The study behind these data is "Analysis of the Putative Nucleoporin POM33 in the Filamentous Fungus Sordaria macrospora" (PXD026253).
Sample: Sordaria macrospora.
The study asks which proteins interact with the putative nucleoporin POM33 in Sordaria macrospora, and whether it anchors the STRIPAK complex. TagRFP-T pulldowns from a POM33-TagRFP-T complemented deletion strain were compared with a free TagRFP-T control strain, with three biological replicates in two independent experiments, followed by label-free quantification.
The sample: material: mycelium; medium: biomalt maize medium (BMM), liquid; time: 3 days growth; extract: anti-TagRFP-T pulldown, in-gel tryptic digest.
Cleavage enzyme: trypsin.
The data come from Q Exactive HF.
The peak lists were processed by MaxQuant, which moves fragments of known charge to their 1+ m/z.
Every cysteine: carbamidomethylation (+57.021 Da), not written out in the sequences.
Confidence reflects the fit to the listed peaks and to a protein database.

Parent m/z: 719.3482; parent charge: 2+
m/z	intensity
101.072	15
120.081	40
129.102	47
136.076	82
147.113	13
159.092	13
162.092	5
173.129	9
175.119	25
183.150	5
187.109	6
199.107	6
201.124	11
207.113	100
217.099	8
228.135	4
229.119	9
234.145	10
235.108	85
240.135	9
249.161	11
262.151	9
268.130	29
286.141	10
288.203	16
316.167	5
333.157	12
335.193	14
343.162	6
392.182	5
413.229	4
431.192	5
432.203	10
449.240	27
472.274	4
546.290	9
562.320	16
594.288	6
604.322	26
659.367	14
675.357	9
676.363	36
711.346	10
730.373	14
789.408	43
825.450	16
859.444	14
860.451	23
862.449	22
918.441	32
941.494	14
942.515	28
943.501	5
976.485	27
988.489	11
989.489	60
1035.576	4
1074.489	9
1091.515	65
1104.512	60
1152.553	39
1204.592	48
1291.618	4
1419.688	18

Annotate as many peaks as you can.
mz,ion
175.119,y1 +R
262.151,y2 +S
604.322,y5 +GWV
675.357,y6 +A
789.408,y7 +N
918.441,y8 +E
989.489,y9 +A
1104.512,y10 +D
235.108,b2 +FS
217.099,b2-H2O
316.167,b3-H2O
431.192,b4-H2O
207.113,a2
286.141,internal VDA
120.081,imm(F)
159.092,imm(W)

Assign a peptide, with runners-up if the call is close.
FSVDAENAGWVSR
Reliability: good, 90%

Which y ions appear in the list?
y1, y2, y5, y6, y7, y8, y9 and y10.